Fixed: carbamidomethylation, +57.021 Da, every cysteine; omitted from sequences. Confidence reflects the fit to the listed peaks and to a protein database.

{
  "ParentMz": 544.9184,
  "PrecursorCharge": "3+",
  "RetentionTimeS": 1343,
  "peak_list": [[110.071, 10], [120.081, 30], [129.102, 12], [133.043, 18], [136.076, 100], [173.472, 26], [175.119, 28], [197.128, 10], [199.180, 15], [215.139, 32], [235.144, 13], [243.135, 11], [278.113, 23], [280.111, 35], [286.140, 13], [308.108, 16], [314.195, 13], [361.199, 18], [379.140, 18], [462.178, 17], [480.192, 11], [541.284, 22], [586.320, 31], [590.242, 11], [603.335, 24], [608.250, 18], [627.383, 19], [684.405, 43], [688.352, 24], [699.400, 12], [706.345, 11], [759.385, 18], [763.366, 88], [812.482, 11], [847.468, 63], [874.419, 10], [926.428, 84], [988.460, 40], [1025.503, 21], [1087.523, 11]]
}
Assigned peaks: immonium Y = 136.076 | y4 = 763.366 | y5 = 926.428 | a2 = 280.111 | immonium F = 120.081 | y1 = 175.119 | y3 = 603.335 | y6 = 1025.503 | y2 = 361.199 | b5 = 608.250 | a1 = 133.043 | b3 = 379.140 | b4-H2O = 462.178 | b2 = 308.108 | b5-H2O = 590.242 | b4 = 480.192
Candidate: CFATQVYCK(gg)WR
P(correct): 99%
PTMs: a diglycine remnant of ubiquitin on K9 | Elemental formula: C72H105N21O19S2 | Error: -0.2 ppm | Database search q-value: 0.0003 | Taxon: Mus musculus | Residues the ladder does not order: C1-F2

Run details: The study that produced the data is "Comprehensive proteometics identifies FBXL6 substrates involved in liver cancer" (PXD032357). Material from Mus musculus was analysed. Conditions of this sample: material: liver tissue; health: normal tissue. Protease for the digest: trypsin. MS2 spectra: HCD, acquired on Orbitrap Fusion.